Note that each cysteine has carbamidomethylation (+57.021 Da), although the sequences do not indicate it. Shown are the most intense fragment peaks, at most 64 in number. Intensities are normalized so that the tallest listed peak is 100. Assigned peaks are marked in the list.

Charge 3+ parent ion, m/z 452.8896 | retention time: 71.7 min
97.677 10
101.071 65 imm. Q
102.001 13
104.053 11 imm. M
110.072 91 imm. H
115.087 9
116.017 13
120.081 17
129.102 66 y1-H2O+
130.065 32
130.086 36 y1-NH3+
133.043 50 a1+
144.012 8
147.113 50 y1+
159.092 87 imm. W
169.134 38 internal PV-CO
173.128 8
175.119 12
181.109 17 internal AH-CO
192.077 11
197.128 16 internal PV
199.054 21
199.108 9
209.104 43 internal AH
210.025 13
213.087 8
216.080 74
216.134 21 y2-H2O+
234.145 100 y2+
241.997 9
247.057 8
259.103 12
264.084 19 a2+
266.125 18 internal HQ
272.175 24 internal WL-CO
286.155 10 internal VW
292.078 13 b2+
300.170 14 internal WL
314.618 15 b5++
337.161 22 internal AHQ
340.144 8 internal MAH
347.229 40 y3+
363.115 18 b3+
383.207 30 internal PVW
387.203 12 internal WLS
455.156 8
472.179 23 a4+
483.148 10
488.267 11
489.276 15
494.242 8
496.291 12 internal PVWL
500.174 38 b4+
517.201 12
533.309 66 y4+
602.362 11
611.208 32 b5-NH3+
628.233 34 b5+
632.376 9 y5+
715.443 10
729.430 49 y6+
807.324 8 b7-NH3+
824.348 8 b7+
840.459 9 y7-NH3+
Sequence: CMAHQPVWLSK
Chance of being right: 0.99
Modifications: only the fixed ones; Formula: C60H93N17O15S2; Theoretical neutral mass: 1355.6478 Da; Share of listed intensity explained: 77%; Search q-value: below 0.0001; Protein: Uncharacterized protein (LtaPh_1513400, A0A640KIL4); Measured neutral mass: 1355.647 Da; Residues the ladder does not order: C1-M2

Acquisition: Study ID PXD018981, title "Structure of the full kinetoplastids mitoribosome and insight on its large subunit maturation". Organisms in this study: Leishmania tarentolae and Trypanosoma cruzi cruzi. The enzyme used for digestion was trypsin. MS/MS on Q Exactive, fragmentation by HCD.